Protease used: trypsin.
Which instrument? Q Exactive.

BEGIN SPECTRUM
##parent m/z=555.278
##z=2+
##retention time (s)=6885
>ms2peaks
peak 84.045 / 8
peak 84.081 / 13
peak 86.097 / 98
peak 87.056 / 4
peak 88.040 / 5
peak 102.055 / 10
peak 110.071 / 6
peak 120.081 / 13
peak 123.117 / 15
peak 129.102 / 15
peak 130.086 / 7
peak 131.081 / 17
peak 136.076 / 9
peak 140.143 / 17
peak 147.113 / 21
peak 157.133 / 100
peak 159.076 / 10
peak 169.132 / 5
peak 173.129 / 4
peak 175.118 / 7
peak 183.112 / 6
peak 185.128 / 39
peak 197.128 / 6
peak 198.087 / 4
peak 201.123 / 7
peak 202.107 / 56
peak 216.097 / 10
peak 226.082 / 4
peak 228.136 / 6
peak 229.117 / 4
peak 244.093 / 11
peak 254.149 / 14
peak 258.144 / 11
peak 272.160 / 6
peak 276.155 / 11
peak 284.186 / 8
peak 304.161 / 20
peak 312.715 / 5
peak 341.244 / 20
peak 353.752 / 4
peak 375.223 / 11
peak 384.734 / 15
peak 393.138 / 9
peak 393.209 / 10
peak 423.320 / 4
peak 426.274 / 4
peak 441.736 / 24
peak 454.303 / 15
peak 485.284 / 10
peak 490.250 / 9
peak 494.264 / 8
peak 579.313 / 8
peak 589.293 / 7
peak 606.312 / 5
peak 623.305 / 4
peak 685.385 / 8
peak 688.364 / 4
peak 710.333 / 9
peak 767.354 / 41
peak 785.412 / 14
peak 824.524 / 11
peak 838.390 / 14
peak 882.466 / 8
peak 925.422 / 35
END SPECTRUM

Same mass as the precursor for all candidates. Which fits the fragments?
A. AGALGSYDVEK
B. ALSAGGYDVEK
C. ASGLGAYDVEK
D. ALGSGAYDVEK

B

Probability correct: 0.99
Fragment annotation:
y1 +K 147.113
y2 +E 276.155
y3 +V 375.223
y4 +D 490.250
y6 +GY 710.333
y7 +G 767.354
y8 +A 838.390
y9 +S 925.422
b2 +AL 185.128
b3 +S 272.160
y1-H2O 129.102
y1-NH3 130.086
y2-H2O 258.144
b3-H2O 254.149
a2 157.133
internal SA-CO 131.081
internal SA 159.076
internal LS-CO 173.129
internal LS-H2O 183.112
internal SAG-H2O 198.087
internal LS 201.123
internal SAG 216.097
internal VE 229.117
internal GGYD 393.138
imm(E-H2O) 84.045
imm(K-NH3) 84.081
imm(L/I) 86.097
imm(D) 88.040
imm(E) 102.055
imm(Y) 136.076
Likely also present: LNPPVVADER/2 at m/z 555.30, with y1 175.118, y2 304.161, y5 589.293, y6 688.364, y7 785.412, y8 882.466